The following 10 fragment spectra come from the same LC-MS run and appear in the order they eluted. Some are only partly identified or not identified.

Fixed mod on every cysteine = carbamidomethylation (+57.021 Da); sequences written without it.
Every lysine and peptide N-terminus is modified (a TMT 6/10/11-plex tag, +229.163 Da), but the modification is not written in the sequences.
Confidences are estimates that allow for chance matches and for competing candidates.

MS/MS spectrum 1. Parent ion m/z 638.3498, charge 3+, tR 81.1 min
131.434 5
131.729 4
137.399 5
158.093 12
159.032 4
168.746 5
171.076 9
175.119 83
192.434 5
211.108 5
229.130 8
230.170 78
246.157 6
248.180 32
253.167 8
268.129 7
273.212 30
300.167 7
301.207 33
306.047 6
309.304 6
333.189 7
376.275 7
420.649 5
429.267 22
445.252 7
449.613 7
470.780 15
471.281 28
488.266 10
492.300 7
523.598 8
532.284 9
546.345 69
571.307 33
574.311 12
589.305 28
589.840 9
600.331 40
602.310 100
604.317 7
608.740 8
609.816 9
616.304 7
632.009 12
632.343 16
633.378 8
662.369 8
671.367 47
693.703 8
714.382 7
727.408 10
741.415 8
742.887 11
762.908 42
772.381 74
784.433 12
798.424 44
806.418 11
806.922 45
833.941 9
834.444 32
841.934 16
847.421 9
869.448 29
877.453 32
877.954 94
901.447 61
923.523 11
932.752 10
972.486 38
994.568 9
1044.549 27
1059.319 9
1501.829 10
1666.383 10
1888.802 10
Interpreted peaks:
ion	m/z
y1 +R	175.119
y2 +A	246.157
y5 +GAA	445.252
y6 +S	532.284
y7 +G	589.305
y10 +PSQ	901.447
y11 +A	972.486
y18++	806.418
b1 +A	301.207
b2 +Q	429.267
b5 +GGG	600.331
b6 +A	671.367
b8++ +LR	470.780
b12++	662.369
b15++ +GSG	762.908
b16++ +A	798.424
b17++ +A	833.941
y1-NH3	158.093
y2-NH3	229.130
y3-NH3	300.167
b8-NH3	923.523
b9-NH3	994.568
a1	273.212
prec-H2O+++	632.009
prec-NH3+++	632.343
intact tag	230.170
b8++ M+1	471.281
y18++ M+1	806.922
b17++ M+1	834.444
Proposed peptide: AQGGGALRAPSQGSGAAAR as its M+1 isotope - almost certain
Modified residues: only the fixed ones; Chemical formula: C75[13C]4H135N28[15N]O26; Calculated monoisotopic mass: 1911.0238 Da; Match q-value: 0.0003

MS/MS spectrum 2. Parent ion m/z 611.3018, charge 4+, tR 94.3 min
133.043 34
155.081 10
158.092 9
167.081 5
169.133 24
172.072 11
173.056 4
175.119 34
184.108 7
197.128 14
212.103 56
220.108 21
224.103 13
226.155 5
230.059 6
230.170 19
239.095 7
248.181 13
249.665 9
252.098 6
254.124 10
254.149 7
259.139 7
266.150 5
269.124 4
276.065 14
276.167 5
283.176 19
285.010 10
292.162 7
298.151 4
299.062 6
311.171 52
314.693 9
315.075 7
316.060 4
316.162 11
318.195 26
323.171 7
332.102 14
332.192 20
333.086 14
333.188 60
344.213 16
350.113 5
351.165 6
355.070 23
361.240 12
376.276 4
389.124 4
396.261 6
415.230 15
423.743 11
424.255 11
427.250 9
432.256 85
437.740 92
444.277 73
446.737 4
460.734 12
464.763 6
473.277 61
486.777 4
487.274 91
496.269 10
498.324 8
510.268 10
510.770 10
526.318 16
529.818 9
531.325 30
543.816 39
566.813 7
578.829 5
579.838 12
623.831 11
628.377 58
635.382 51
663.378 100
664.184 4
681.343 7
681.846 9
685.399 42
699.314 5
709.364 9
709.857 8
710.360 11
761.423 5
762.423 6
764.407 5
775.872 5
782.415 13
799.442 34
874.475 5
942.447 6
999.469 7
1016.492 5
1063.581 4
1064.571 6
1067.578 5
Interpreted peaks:
ion	m/z
y1 +R	175.119
y2 +T	276.167
y3 +G	333.188
y4 +V	432.256
y5 +V	531.325
y6 +P	628.377
y6++	314.693
y7 +G	685.399
y8 +N	799.442
y10 +GC	1016.492
b1 +N	344.213
y1-NH3	158.092
y2-NH3	259.139
y3-NH3	316.162
y4-NH3	415.230
y8-NH3	782.415
y9-NH3	942.447
y10-NH3	999.469
b2-CH4SO	427.250
b3-CH4SO	526.318
b4-CH4SO	663.378
b4-H2O	709.364
b6-CH4SO	874.475
b6-H2O++	460.734
b7-H2O++	510.268
b8-H2O++	566.813
int. GPV	254.149
int. NGP	269.124
int. PNV	311.171
int. GCN	332.102
int. CDG	333.086
int. GCNG	389.124
int. PNVI	424.255
int. PNVICD	699.314
imm(C(cam))	133.043
intact tag	230.170
b7-H2O++ M+1	510.770
Proposed peptide: NM[Oxidation]VHPNVICDGCNGPVVGTR as its M+1 isotope - highly likely
Modified residues: oxidation on M2; Chemical formula: C97[13C]4H166N31[15N]O32S3; Calculated monoisotopic mass: 2440.1613 Da; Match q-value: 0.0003

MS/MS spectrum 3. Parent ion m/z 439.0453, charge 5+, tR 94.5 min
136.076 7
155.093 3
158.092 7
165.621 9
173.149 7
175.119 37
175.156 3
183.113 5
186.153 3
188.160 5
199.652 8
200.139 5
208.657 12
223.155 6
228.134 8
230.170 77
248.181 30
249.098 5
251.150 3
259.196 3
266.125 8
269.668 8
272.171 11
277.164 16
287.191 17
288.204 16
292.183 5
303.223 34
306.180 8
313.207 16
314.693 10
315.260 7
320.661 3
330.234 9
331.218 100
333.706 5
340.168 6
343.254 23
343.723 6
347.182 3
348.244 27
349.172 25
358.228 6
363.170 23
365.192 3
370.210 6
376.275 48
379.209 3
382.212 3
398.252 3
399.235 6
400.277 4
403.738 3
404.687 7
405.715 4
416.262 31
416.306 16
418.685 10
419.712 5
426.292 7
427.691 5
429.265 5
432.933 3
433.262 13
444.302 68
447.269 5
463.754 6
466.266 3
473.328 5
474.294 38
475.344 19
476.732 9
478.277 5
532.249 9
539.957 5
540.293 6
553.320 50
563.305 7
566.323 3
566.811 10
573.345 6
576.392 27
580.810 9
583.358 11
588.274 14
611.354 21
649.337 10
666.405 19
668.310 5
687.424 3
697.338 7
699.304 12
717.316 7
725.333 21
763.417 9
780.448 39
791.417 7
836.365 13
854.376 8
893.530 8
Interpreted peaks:
ion	m/z
y1 +R	175.119
y2 +L	288.204
y3 +Q	416.262
y4 +H	553.320
y4++	277.164
y5 +I	666.405
y5++	333.706
y6 +N	780.448
y7 +I	893.530
y7++	447.269
y14+++	539.957
b1 +T	331.218
b2 +I	444.302
b3 +E	573.345
b9++	580.810
b10++ +H	649.337
y1-NH3	158.092
y3-H2O	398.252
y3-NH3	399.235
y6-NH3	763.417
y6-NH3++	382.212
b2-H2O	426.292
a1	303.223
a2	416.306
int. HIN	365.192
int. IHQ	379.209
int. HINI	478.277
intact tag	230.170
y14+++ M+1	540.293
Proposed peptide: TIEGSGRTEHINIHQLR as its M+1 isotope - almost certain
Modified residues: only the fixed ones; Chemical formula: C90[13C]4H157N30[15N]O29; Calculated monoisotopic mass: 2189.1868 Da; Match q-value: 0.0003

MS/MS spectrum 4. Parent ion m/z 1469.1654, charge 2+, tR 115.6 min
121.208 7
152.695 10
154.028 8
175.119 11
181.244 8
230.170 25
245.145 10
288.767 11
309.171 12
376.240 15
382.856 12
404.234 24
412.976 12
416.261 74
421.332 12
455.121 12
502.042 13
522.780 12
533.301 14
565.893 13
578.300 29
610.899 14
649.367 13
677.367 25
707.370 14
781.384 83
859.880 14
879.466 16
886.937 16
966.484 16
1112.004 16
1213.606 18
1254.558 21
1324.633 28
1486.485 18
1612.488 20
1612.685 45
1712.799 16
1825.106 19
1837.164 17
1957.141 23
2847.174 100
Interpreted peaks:
ion	m/z
y1 +R	175.119
y3 +LQ	416.261
y6 +YSD	781.384
y11	1254.558
y14 +PCT	1612.685
b2 +SS	404.234
b4 +SS	578.300
b5 +V	677.367
b7 +TT	879.466
b8 +S	966.484
b11 +ETQ	1324.633
a2	376.240
a5	649.367
intact tag	230.170
Proposed peptide: SSSSVTTSETQPCTPSSSDYSDLQR as its M+1 isotope - highly likely
Modified residues: only the fixed ones; Chemical formula: C115[13C]4H191N32[15N]O51S; Calculated monoisotopic mass: 2935.3192 Da; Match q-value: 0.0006

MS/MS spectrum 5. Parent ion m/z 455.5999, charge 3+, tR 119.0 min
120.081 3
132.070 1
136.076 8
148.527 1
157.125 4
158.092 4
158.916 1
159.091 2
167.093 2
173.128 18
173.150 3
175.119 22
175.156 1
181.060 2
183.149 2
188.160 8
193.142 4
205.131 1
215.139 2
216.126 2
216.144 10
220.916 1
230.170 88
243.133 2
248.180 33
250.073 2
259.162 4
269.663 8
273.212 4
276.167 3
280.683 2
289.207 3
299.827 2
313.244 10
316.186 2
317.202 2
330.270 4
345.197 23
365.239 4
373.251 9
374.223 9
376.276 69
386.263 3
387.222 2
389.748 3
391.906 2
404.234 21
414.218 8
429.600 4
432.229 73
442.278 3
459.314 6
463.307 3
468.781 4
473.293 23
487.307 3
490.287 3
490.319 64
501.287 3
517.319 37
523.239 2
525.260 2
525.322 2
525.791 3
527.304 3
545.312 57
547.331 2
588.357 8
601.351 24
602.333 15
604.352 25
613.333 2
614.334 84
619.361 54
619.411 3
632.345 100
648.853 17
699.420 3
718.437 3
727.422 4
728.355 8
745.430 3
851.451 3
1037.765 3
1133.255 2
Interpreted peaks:
ion	m/z
y1 +K	376.276
y2 +N	490.319
y3 +E	619.361
b1 +D	345.197
b2 +S	432.229
b3 +I	545.312
b4 +S	632.345
b5 +I	745.430
y2-NH3	473.293
y3-H2O	601.351
y3-NH3	602.333
b2-H2O	414.218
b3-H2O	527.304
b4-H2O	614.334
b5-H2O	727.422
a1	317.202
a2	404.234
a3	517.319
a4	604.352
int. IE-CO	215.139
int. IE	243.133
intact tag	230.170
Proposed peptide: DSISIENK as its M+1 isotope - almost certain
Modified residues: only the fixed ones; Chemical formula: C53[13C]8H104N12[15N]2O20; Calculated monoisotopic mass: 1362.7760 Da; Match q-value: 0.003

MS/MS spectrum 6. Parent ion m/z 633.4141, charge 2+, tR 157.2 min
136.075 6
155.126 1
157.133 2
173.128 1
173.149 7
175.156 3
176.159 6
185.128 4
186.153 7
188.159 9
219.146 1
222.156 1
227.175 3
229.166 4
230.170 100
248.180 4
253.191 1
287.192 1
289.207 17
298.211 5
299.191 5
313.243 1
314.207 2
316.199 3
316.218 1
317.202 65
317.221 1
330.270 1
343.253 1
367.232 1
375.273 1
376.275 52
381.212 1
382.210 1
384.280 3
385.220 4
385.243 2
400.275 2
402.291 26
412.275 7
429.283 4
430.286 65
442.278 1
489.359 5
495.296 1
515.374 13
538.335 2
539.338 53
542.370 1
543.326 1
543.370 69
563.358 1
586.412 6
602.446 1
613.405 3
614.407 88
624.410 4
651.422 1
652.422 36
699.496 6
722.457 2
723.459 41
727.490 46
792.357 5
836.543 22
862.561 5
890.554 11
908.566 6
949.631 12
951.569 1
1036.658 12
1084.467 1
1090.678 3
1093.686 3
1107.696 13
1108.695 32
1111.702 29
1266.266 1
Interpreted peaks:
ion	m/z
y1 +K	376.275
y2 +Y	539.338
y3 +L	652.422
y4 +A	723.459
y5 +L	836.543
y6 +L	949.631
b1 +S	317.202
b2 +L	430.286
b3 +L	543.370
b4 +A	614.407
b5 +L	727.490
b6 +Y	890.554
b2-H2O	412.275
a1	289.207
a2	402.291
a3	515.374
a4	586.412
a5	699.496
a6	862.561
prec-H2O++	624.410
int. LA-CO	157.133
int. LA	185.128
int. LL	227.175
int. LLA	298.211
imm(Y)	136.075
intact tag	230.170
Proposed peptide: SLLALYK - almost certain
Modified residues: only the fixed ones; Chemical formula: C55[13C]8H106N10[15N]2O14; Calculated monoisotopic mass: 1264.8161 Da; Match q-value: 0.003

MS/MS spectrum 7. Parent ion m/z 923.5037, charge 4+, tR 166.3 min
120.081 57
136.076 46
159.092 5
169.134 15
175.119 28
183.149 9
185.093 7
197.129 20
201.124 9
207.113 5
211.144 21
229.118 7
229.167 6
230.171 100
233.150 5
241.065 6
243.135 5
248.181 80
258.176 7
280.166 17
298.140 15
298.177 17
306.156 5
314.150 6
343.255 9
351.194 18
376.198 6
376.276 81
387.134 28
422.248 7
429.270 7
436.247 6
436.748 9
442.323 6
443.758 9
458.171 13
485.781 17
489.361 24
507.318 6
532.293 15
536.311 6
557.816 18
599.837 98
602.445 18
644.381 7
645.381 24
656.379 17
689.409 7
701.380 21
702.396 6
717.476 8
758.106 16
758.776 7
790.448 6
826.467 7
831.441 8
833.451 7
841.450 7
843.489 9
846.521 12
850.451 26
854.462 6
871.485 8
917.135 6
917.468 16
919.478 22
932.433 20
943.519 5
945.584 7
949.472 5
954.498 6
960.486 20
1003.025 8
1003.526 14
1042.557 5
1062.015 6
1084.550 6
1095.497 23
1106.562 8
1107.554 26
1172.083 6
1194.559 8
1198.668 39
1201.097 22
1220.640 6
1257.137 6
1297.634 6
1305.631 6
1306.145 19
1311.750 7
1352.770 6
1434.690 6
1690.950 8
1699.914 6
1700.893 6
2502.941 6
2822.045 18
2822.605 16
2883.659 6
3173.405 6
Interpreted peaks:
ion	m/z
y1 +K	376.276
y2 +I	489.361
y3 +L	602.445
y4 +D	717.476
y5 +E	846.521
y6 +V	945.584
y14++	954.498
y15++ +P	1003.025
y16++ +Y	1084.550
b4	701.380
b4++	351.194
b6 +GI	871.485
b6++	436.247
b7++ +V	485.781
b9 +LD	1198.668
b9++	599.837
b10 +L	1311.750
b10++	656.379
b6-NH3	854.462
a6	843.489
int. PAH	306.156
imm(F)	120.081
imm(Y)	136.076
intact tag	230.171
b6++ M+1	436.748
y15++ M+1	1003.526
Proposed peptide: RAEDGIVLDLPLYPAHPQ[Deamidated]DFHEVEDLIK as its M+2 isotope - about even or RAEDGIVLDLPLYPAHPQDFHEVEDLIK as its M+3 isotope - less likely
A deamidated peptide is hard to tell from a heavier isotope of the unmodified one.

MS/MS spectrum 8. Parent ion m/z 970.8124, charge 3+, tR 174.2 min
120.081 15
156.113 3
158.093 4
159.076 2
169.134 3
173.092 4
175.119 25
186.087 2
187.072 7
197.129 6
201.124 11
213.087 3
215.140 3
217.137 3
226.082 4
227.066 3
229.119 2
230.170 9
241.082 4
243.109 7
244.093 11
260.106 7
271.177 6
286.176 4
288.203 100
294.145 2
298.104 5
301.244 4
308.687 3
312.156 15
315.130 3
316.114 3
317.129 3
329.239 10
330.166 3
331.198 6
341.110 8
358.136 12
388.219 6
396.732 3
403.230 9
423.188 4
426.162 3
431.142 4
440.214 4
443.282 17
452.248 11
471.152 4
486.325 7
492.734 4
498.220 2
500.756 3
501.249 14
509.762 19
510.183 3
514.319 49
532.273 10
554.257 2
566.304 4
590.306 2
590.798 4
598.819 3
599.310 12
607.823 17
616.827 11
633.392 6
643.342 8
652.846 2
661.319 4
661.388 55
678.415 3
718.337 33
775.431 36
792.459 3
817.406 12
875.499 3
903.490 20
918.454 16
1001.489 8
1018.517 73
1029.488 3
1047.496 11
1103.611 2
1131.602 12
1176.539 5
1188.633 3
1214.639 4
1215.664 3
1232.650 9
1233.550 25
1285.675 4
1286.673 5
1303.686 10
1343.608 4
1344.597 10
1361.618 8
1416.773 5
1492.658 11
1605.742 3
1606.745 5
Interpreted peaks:
ion	m/z
y1 +R	175.119
y2 +I	288.203
y3 +D	403.230
y4 +E	532.273
y5 +E	661.319
y6 +G	718.337
y7 +V	817.406
y8 +T	918.454
y9 +E	1047.496
y10 +E	1176.539
y11 +G	1233.550
y12 +Q	1361.618
y13 +M	1492.658
y14 +L	1605.742
b1 +V	329.239
b2 +N	443.282
b3 +A	514.319
b4 +F	661.388
b5 +N	775.431
b6 +Q	903.490
b7 +D	1018.517
b8 +I	1131.602
b9 +T	1232.650
b10 +A	1303.686
b11 +L	1416.773
y1-NH3	158.093
y2-NH3	271.177
y9-H2O	1029.488
y12-H2O	1343.608
y12-NH3	1344.597
b7-NH3	1001.489
b9-H2O	1214.639
b10-H2O	1285.675
a1	301.244
a3	486.325
a4	633.392
a6	875.499
a8	1103.611
int. GE-CO	159.076
int. TA	173.092
int. NA	186.087
int. GE	187.072
int. IT-H2O	197.129
int. TV	201.124
int. IT	215.140
int. DI	229.119
int. NQ	243.109
int. QD	244.093
int. MQ	260.106
int. ITA	286.176
int. GEE-H2O	298.104
int. DIT-H2O	312.156
int. QGE	315.130
int. GEE	316.114
int. MQG	317.129
int. DIT	330.166
int. NQD	358.136
int. GEED	431.142
imm(F)	120.081
intact tag	230.170
b10-H2O M+1	1286.673
y14 M+1	1606.745
Proposed peptide: VNAFNQDITALMQGEETVGEEDIR as its M+2 isotope - almost certain
Modified residues: only the fixed ones; Chemical formula: C120[13C]4H199N32[15N]O45S; Calculated monoisotopic mass: 2907.4123 Da; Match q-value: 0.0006

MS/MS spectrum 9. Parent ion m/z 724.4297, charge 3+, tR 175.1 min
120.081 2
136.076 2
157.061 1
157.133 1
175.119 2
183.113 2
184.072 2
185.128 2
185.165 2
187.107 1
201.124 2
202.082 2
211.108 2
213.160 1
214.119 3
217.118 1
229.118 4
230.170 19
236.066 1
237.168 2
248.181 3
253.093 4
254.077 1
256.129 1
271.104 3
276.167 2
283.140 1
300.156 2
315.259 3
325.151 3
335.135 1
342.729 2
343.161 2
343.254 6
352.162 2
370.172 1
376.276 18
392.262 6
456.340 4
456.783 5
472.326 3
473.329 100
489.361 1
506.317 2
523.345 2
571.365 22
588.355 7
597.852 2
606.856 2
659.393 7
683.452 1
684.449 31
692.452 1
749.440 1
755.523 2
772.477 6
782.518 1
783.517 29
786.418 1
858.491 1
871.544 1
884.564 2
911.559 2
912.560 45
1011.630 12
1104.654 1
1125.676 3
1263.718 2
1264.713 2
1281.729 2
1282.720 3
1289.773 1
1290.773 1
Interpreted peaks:
ion	m/z
y1 +K	376.276
y2 +P	473.329
y2++	237.168
y3 +D	588.355
y4 +A	659.393
y5 +L	772.477
y6 +V	871.544
b1 +L	343.254
b2 +L	456.340
b3 +D	571.365
b4 +L	684.449
b5 +V	783.517
b6 +E	912.560
b7 +V	1011.630
b8 +N	1125.676
b10-H2O	1281.729
b10-NH3	1282.720
a1	315.259
a5	755.523
a6	884.564
int. LA-CO	157.133
int. NS-H2O	184.072
int. LA	185.128
int. LV-CO	185.165
int. SV	187.107
int. LD-CO	201.124
int. NS	202.082
int. LV	213.160
int. VN	214.119
int. LD	229.118
int. LAD	300.156
int. EVN-H2O	325.151
int. EVN	343.161
intact tag	230.170
Proposed peptide: LLDLVEVNSSVLADPK as its M+1 isotope - almost certain
Modified residues: only the fixed ones; Chemical formula: C92[13C]8H170N20[15N]2O30; Calculated monoisotopic mass: 2169.2662 Da; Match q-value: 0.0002

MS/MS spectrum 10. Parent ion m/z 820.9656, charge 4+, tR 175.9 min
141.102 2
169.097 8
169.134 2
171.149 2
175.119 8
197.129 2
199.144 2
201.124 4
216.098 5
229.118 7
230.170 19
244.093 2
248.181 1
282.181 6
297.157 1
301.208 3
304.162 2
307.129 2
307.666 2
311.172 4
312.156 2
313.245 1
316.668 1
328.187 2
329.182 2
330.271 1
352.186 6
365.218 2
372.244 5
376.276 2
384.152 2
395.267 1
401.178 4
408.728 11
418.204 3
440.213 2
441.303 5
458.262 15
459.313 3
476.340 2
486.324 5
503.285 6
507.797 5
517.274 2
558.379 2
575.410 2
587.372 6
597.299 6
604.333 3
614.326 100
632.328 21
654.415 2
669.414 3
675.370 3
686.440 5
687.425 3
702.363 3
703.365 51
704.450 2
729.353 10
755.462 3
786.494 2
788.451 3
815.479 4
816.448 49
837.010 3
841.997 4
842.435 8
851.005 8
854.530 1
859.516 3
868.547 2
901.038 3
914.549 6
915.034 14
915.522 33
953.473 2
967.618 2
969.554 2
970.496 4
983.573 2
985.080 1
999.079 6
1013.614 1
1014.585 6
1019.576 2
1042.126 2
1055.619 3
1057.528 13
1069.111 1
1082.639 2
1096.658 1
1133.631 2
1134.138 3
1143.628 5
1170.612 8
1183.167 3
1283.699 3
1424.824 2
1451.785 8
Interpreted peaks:
ion	m/z
y1 +R	175.119
y2 +E	304.162
y3 +N	418.204
y4 +V	517.274
y5 +P	614.326
y5++	307.666
y6 +D	729.353
y7 +L	842.435
y8 +Q	970.496
y9 +S	1057.528
y10 +I	1170.612
y11 +I	1283.699
y13 +PA	1451.785
y16++ +TKQ	1019.576
y17++ +V	1069.111
y18++ +E	1133.631
y19++ +V	1183.167
b1 +A	301.208
b2 +A	372.244
b3 +M	503.285
b4 +E	632.328
b5 +A	703.365
b6 +L	816.448
b7 +V	915.522
b8 +V	1014.585
b9 +E	1143.628
b12++ +VTK	851.005
b13++ +Q	915.034
b15++ +PA	999.079
b16++ +I	1055.619
y3-NH3	401.178
y5-NH3	597.299
y8-NH3	953.473
b12-H2O++	841.997
a4	604.333
a5	675.370
a6	788.451
int. PA-CO	141.102
int. PA	169.097
int. PV-CO	169.134
int. VV-CO	171.149
int. PV	197.129
int. VV	199.144
int. VT	201.124
int. SQ	216.098
int. VE	229.118
int. NE	244.093
int. PAI	282.181
int. QPA	297.157
int. PVN	311.172
int. DPV	312.156
int. VVE	328.187
int. ISQ	329.182
int. PAII	395.267
int. PVNE	440.213
int. TK-H2O	441.303
int. TK	459.313
int. KQ	486.324
int. VTK	558.379
int. TKQ	587.372
int. KQPA	654.415
int. VTKQ	686.440
int. EVTK	687.425
intact tag	230.170
y18++ M+1	1134.138
Proposed peptide: AAMEALVVEVTKQPAIISQLDPVNER as its M+1 isotope - almost certain
Modified residues: only the fixed ones; Chemical formula: C139[13C]8H249N35[15N]2O44S; Calculated monoisotopic mass: 3278.8314 Da; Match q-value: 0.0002

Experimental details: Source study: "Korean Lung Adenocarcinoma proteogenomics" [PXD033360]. The material is from Homo sapiens. Digestion protease: trypsin. Fragmentation was carried out by HCD, with Q Exactive as the instrument.